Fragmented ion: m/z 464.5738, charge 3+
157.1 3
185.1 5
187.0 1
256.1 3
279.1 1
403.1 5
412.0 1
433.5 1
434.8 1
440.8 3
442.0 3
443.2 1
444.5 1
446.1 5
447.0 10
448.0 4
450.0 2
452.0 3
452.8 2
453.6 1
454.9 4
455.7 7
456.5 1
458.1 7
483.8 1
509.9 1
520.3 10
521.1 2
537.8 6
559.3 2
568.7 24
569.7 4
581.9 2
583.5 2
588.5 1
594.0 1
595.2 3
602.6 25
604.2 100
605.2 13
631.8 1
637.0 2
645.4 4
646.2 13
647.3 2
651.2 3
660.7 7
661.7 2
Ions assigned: y7++ (452.0), y8++ +H (520.3), y9++ +P (568.7), y10++ +A (604.2), y11++ +L (660.7), b2+ +AL (185.1), a2+ (157.1)
Peptide call: ALAPHFEDVHQK (confident, 99%)
Modifications: none; Chemical formula: C63H94N18O18; Monoisotopic mass: 1390.6993 Da; Bonds covered: 5 of 11; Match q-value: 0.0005; Neutral mass: 1390.700 Da; Residues the ladder does not order: F6-K12

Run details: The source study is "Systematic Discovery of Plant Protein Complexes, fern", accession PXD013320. Organism(s): Ceratopteris richardii. Digestion of the proteins employed trypsin. Instrument of acquisition: Orbitrap Fusion. Expect fragment mass errors of up to 0.5 m/z.